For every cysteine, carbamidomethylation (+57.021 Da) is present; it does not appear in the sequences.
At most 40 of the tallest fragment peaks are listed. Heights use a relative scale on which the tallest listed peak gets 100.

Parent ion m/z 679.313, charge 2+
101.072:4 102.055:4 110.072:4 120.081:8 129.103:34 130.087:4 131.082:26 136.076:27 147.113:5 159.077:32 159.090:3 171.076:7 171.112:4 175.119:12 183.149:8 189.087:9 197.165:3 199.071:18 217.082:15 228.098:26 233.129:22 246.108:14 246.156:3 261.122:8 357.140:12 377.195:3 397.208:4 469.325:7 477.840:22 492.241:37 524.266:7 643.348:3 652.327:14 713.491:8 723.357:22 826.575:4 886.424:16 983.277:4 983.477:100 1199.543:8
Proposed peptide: SASEPYAQFMAR
Est. probability: 99%
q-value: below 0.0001
Source protein: Competence damage-inducible protein cinA (CCNA_02184, A0A0H3C9R4)
Position in protein: 71-82
Fragment matches:
  983.477 y8
  492.241 y8(2+)
  159.077 b2
  136.076 immonium Y
  131.082 a2
  228.098 b3-H2O
  723.357 y6
  233.129 int. PY-CO
  199.071 int. SE-H2O
  886.424 y7
  217.082 int. SE
  246.108 b3
  652.327 y5
  357.140 b4-H2O
  175.119 y1
  189.087 int. SE-CO
  261.122 int. PY
  120.081 immonium F
  1199.543 y10
  524.266 y4
  101.072 immonium Q
  102.055 immonium E
  377.195 y3
  246.156 y2

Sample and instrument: Source species: Caulobacter vibrioides. Conditions of this sample: strain: NA1000 derivative; material: cells; extract: anti-FLAG co-immunoprecipitation after formaldehyde crosslinking. Proteolytic enzyme: trypsin. Acquisition: HCD on Q Exactive Plus.